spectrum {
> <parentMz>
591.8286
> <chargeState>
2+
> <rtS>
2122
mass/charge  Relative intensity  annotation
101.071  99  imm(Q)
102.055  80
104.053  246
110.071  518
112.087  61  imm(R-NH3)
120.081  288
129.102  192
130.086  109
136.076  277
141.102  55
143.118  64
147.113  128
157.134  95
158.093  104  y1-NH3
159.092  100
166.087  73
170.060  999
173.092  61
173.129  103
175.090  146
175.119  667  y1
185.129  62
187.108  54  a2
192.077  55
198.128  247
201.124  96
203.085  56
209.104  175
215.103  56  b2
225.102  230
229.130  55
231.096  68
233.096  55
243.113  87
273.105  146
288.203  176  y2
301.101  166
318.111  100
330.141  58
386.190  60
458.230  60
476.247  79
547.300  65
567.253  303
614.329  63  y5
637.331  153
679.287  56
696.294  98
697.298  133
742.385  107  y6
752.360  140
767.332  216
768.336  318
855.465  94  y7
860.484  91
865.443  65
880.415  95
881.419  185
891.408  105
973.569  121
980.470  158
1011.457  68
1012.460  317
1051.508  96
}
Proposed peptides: {"VDILQNPDIR": 0.90}
Modifications: none
Molecular formula: C51H87N15O17
Share of listed intensity explained: 15%
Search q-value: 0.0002
Precursor neutral mass: 1181.643 Da
Cleavage: one end was not made by the enzyme

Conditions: Proteolytic enzyme: trypsin. Fragmentation was done with HCD.